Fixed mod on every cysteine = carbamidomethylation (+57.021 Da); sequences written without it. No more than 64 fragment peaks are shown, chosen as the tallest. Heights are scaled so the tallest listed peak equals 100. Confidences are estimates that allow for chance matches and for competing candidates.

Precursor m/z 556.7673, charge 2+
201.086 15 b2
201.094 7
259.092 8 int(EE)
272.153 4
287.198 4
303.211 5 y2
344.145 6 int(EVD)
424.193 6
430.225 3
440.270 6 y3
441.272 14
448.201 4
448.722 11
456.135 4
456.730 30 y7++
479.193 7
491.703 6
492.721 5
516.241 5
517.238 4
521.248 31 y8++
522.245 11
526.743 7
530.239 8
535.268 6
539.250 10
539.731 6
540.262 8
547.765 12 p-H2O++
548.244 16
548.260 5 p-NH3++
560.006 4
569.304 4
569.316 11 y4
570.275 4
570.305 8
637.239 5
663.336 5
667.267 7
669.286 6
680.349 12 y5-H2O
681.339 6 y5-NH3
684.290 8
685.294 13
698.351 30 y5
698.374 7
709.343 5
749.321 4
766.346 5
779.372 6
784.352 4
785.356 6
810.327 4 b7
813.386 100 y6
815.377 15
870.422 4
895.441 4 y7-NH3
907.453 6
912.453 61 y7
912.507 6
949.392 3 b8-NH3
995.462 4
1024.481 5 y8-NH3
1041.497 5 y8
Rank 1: AEVDEEHRK, probability 99%
Mods: none
Elemental formula: C45H73N15O18
Intensity explained: 55%
Backbone bonds with an ion: 7 of 8
Protein: Biogenesis of lysosome-related organelles complex 1 subunit 5 (BLOC1S5, Q8TDH9)
Residues: 157-165
Organism: Homo sapiens
Order not fixed by the main ion series: R8-K9

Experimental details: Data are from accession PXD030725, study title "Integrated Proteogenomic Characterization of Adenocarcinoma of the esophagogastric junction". Species sampled: Homo sapiens. The sample: material: esophagogastric junction tissue. The proteins underwent trypsin digestion. Measured on autoflex.